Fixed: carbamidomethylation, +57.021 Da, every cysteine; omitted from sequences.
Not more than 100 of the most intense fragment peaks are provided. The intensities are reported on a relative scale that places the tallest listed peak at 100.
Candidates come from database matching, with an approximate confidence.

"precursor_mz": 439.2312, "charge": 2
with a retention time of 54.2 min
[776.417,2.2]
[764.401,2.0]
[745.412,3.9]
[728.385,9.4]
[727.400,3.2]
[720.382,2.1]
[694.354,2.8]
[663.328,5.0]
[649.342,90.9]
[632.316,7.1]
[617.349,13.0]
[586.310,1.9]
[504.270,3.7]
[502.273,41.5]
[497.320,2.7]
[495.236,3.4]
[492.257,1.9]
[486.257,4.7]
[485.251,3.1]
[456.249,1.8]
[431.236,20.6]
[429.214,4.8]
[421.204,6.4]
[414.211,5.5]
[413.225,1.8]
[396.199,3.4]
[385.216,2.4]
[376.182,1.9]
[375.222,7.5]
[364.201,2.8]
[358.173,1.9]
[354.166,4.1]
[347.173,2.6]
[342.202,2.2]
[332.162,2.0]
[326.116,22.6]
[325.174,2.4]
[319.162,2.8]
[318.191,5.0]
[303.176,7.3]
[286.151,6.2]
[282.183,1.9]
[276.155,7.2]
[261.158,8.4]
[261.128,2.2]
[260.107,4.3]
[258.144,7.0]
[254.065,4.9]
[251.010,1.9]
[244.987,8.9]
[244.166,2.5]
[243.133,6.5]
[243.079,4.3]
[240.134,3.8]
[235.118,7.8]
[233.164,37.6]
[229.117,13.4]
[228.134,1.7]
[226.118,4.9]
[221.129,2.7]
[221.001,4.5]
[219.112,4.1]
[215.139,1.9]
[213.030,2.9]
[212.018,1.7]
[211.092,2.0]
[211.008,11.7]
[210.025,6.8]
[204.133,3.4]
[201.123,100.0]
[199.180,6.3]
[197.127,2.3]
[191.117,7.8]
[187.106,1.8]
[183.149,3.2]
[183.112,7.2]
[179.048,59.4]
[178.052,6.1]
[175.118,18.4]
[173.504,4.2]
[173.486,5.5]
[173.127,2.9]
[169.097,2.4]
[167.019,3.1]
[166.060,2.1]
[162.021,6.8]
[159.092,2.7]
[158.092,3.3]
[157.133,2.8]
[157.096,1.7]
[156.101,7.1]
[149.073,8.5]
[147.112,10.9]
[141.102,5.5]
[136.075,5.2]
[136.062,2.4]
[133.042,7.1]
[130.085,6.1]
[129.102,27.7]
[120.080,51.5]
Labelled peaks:
y(1): 175.12
y(2): 303.18
y(3): 431.24
y(4): 502.27
y(5): 649.34
y(5)^2+: 325.17
b(2): 229.12
b(3): 376.18
y(1)-NH3: 158.09
y(2)-NH3: 286.15
y(3)-H2O: 413.23
y(3)-NH3: 414.21
y(4)-NH3: 485.25
y(5)-NH3: 632.32
b(3)-H2O: 358.17
b(4)-H2O: 429.21
a(2): 201.12
int FA-CO: 191.12
int FA: 219.11
int IF-CO: 233.16
int IF: 261.16
int FAQ: 347.17
imm. F: 120.08
Proposed sequence: DIFAQQR (0.98)
Elemental formula: C38H60N12O12
Precursor error: +2.8 ppm
Intensity explained: 51%
Bonds covered: 5 of 6
Protein: Rho GTPase-activating protein 18 (Arhgap18, Q8K0Q5)
Species: Mus musculus
Measured neutral mass: 876.448 Da
Order not fixed by the main ion series: D1-I2

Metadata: Organism of origin: Mus musculus. The digestion used trypsin. Instrument: Orbitrap Fusion Lumos (fragmentation by HCD).